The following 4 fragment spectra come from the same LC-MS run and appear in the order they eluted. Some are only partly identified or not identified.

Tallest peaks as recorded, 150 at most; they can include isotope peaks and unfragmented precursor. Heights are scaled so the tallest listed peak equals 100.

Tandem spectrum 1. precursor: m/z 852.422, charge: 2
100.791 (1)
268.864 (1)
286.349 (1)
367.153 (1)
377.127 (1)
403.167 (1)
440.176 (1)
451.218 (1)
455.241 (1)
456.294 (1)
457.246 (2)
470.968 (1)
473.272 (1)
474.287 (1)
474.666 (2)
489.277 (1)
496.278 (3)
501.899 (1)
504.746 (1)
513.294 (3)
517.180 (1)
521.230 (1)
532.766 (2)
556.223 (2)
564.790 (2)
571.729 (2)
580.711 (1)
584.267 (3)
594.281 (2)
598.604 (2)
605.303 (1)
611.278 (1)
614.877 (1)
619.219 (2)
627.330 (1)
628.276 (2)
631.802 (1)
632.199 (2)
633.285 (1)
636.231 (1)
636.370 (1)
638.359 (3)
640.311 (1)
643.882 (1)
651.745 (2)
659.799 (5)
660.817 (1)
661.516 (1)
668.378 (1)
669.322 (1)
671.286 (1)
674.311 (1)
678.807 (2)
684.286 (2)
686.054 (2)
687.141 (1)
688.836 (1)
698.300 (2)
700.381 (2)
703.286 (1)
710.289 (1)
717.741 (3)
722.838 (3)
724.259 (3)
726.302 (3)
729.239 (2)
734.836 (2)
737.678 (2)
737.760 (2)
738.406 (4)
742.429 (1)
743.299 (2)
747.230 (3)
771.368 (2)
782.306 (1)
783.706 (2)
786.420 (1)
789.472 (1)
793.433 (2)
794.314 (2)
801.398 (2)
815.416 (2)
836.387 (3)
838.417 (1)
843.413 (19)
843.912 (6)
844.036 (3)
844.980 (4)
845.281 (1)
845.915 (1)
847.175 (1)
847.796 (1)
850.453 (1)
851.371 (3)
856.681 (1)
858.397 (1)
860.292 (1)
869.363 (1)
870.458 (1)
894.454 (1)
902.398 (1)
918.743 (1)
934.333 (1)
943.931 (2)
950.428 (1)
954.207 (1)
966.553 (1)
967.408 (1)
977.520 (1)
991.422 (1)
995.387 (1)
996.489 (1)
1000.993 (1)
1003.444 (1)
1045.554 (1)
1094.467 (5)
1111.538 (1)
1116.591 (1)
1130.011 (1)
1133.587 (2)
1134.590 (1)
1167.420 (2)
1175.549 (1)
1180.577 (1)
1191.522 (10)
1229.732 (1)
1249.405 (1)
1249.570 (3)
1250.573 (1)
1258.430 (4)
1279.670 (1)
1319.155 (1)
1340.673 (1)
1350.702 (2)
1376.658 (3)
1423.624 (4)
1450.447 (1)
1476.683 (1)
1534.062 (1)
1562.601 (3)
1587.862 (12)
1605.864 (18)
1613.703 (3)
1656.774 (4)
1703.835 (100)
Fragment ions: -
Proposed sequence: no peptide assigned
Precursor neutral mass: 1702.829 Da

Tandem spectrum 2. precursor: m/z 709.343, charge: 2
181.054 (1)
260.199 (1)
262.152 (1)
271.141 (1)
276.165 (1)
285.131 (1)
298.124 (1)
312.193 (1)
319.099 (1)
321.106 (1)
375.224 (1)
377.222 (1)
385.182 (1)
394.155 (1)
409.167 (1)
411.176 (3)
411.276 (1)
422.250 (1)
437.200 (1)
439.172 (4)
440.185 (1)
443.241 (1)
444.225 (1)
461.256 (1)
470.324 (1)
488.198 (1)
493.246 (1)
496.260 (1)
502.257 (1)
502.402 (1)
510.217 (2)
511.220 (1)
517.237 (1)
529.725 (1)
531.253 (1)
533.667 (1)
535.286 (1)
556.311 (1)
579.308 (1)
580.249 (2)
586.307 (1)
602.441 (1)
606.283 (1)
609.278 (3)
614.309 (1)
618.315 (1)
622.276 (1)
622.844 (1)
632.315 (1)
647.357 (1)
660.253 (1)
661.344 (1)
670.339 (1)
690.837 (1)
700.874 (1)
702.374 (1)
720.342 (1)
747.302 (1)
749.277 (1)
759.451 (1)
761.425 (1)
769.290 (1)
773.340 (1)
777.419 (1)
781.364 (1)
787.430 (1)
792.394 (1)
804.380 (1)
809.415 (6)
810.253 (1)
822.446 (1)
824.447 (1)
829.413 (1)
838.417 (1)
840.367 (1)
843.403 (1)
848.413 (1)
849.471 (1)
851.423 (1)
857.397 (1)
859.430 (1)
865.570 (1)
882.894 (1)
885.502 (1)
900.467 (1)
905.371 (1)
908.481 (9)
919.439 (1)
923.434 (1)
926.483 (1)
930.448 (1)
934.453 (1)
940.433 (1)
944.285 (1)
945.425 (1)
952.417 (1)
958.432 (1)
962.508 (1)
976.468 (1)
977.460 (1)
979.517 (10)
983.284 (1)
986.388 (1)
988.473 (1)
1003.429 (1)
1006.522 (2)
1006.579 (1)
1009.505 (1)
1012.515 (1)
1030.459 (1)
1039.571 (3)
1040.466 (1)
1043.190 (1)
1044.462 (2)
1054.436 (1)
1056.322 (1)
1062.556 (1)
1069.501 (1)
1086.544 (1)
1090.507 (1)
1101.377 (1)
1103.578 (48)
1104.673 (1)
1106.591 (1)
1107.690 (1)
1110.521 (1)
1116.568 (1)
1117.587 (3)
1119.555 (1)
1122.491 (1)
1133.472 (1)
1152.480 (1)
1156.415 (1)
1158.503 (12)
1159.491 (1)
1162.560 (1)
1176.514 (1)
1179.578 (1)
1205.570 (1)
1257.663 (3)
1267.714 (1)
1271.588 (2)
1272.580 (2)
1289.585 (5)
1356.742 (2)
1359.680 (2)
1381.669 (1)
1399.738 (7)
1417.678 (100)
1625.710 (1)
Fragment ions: y2 at 260.199; y3 at 375.224; y6 at 809.415; y7 at 908.481; y8 at 979.517; y9 at 1116.568; y10^2+ at 632.315; b4 at 439.172; b5 at 510.217; b6 at 609.278; b10 at 1158.503; b11 at 1271.588; y6-NH3 at 792.394; y8-NH3 at 962.508; a4 at 411.176; prec at 1417.678; b5 isotope at 511.220
Proposed sequence: GN[-17.0265]FHAVYRDDLK
P(correct): 70%
Lower-ranked matches: none in contention
Precursor neutral mass: 1416.671 Da

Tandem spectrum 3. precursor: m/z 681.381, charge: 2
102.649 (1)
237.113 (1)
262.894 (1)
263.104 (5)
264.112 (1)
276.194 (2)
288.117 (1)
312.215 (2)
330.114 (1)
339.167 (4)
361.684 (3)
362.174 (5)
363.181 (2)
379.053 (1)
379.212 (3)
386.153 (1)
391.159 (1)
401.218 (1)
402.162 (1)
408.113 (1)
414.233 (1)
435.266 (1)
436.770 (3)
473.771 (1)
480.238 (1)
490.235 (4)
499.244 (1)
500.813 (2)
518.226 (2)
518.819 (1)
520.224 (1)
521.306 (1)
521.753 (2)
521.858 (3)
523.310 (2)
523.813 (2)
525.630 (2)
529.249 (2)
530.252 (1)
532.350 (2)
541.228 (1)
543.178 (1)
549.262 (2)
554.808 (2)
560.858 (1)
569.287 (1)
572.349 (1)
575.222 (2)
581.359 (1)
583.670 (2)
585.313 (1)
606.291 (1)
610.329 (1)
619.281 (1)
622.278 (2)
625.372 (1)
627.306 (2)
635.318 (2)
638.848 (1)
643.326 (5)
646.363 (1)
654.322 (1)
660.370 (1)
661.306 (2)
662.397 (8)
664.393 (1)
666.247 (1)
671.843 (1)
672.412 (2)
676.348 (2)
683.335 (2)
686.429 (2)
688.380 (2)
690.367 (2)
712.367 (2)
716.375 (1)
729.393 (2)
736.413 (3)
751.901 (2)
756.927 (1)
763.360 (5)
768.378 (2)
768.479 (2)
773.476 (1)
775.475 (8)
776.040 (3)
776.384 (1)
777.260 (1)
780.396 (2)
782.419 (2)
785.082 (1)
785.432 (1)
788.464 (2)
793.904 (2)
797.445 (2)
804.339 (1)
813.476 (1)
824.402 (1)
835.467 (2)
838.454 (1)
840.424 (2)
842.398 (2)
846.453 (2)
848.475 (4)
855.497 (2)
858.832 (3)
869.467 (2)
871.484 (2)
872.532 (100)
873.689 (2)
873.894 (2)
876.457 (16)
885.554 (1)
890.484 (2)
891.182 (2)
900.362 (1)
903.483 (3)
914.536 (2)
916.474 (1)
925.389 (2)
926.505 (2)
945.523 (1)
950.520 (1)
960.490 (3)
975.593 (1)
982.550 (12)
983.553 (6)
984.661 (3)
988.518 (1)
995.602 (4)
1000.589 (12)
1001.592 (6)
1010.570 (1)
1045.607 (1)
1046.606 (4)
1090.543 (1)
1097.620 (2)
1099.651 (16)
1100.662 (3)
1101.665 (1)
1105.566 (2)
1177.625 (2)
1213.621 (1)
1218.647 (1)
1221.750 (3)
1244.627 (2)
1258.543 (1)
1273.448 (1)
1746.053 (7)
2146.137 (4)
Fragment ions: y3 at 435.266; y5 at 662.397; y6 at 775.475; y7 at 872.532; y7^2+ at 436.770; y8 at 1000.589; y9 at 1099.651; b2 at 263.104; b3 at 362.174; b4 at 490.235; y7-NH3 at 855.497; b6-NH3 at 683.335; b3 isotope at 363.181; y8 isotope at 1001.592; y9 isotope at 1100.662; y9 2nd isotope at 1101.665
Proposed sequence: VM[+31.9898]VQPINLIFR
P(correct): 90%
Lower-ranked matches: none in contention
PTMs: dioxidation on M2; Precursor neutral mass: 1360.747 Da; Order taken from the database: V1-M2, N7-L8, I9-R11

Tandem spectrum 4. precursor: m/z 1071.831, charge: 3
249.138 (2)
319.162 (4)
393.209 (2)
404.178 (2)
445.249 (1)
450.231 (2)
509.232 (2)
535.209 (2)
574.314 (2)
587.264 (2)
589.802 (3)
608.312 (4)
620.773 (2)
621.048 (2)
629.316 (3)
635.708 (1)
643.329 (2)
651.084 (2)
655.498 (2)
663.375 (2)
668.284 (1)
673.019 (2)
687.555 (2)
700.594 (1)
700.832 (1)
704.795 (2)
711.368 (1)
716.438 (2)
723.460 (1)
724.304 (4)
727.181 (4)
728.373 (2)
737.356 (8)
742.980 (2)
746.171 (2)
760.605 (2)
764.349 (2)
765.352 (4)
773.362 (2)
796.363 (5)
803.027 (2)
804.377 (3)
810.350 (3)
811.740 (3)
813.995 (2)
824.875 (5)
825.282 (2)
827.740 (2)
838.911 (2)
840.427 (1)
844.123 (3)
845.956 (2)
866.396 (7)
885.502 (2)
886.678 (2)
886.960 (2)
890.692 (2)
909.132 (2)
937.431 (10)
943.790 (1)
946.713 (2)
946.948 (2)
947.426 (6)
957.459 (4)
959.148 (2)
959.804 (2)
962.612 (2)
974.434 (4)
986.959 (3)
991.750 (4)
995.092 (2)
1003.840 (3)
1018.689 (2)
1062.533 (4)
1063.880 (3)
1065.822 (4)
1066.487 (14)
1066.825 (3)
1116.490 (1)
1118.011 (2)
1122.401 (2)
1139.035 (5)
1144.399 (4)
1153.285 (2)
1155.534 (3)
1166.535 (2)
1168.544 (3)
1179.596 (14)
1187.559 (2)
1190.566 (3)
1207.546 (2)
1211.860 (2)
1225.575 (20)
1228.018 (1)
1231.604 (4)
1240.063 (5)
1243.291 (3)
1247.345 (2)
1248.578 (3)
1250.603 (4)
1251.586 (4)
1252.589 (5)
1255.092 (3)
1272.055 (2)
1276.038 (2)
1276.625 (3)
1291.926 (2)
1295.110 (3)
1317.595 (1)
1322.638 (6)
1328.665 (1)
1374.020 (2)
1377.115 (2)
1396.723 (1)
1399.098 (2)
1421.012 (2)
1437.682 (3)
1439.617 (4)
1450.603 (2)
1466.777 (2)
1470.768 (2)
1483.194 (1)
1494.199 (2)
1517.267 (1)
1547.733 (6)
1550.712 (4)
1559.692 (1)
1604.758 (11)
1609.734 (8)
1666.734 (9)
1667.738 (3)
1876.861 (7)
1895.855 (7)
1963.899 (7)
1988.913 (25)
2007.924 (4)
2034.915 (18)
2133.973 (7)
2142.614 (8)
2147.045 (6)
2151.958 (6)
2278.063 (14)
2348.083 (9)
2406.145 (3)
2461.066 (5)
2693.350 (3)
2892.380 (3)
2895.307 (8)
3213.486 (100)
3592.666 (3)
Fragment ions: y5 at 608.312; y6 at 737.356; y7 at 866.396; y8 at 937.431; y9 at 1066.487; y11 at 1250.603; y14 at 1547.733; y15 at 1604.758; y19 at 1988.913; y20 at 2151.958; y22^2+ at 1190.566; b10 at 1225.575; b11 at 1322.638; b14 at 1609.734; b15 at 1666.734; b17^2+ at 946.948; b18 at 1963.899; b19 at 2034.915; b21^2+ at 1139.035; b22 at 2348.083; b26 at 2895.307; y14-H2O^2+ at 765.352; y20-H2O at 2133.973; y25-NH3^2+ at 1377.115; b10-H2O at 1207.546; b14-H2O^2+ at 796.363; b15-H2O^2+ at 824.875; prec-H2O^3+ at 1065.822; prec at 3213.486; b15 isotope at 1667.738
Proposed sequence: KSDLFQDDLYPDTAGPEAALEAEEW[+3.9949]VSGR
P(correct): 85%
Lower-ranked matches: none in contention
PTMs: oxidation to kynurenine on W25; Precursor neutral mass: 3212.471 Da; Order taken from the database: K1-D7, D8-L9, D12-A14, P16-E17, W25-V26, S27-R29

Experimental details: The biological material was derived from Homo sapiens. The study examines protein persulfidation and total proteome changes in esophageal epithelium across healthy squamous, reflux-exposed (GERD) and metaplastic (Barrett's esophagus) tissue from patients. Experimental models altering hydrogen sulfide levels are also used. Sample conditions: material: esophageal biopsy. Protease: trypsin. Recorded on timsTOF Pro 2.